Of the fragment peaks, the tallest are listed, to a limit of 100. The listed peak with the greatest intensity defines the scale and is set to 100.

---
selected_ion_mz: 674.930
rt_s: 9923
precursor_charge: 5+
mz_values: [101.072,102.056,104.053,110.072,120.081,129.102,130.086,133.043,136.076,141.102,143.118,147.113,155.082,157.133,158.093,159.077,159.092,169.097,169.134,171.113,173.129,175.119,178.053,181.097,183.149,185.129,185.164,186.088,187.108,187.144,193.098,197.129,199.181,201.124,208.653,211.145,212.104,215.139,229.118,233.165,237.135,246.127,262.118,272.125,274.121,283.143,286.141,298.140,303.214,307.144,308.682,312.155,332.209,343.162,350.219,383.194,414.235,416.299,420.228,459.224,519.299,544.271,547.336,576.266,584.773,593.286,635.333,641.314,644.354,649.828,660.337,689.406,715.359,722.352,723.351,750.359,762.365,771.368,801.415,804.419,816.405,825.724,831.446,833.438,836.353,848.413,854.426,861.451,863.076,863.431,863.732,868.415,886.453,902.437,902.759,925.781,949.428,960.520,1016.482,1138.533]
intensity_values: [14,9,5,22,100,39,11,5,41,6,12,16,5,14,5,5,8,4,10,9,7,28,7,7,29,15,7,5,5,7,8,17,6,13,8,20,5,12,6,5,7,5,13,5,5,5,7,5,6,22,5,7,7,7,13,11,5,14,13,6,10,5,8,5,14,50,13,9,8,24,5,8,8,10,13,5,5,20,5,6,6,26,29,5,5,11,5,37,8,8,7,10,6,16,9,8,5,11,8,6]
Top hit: LPIGDVATQ[+0.9840]YFADRDMFC[+57.0215]AGRVPEEDLKR
Confidence in the match: likely, 70%
Also possible: LPIGDVATQYFADRDMFC[+57.0215]AGRVPEEDLKR at M+1, long shot, 15%
The extra dalton could be deamidation or an isotope peak.
Peak assignments, taking the likeliest candidate: {"102.056": "immonium E", "104.053": "immonium M", "120.081": "immonium F", "133.043": "immonium C(cam)", "136.076": "immonium Y", "158.093": "y1-NH3", "175.119": "y1", "183.149": "a2", "208.653": "y3++", "211.145": "b2", "272.125": "int. GDV", "286.141": "int. IGD", "303.214": "y2", "343.162": "int. GDVA", "383.194": "int. PIGD", "416.299": "y3", "660.337": "y16+++", "715.359": "y12++", "722.352": "y18+++", "771.368": "y19+++", "825.724": "y20+++", "854.426": "y14++", "886.453": "y7", "902.437": "y22+++", "1016.482": "y26+++"}

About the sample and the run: The sample material stems from Homo sapiens. Experimental condition: material: peripheral blood mononuclear cells; treatment: untreated control; extract: cytoplasmic proteins; method: LC-MS/MS, Q Exactive. Proteolysis: trypsin. Fragmentation by HCD.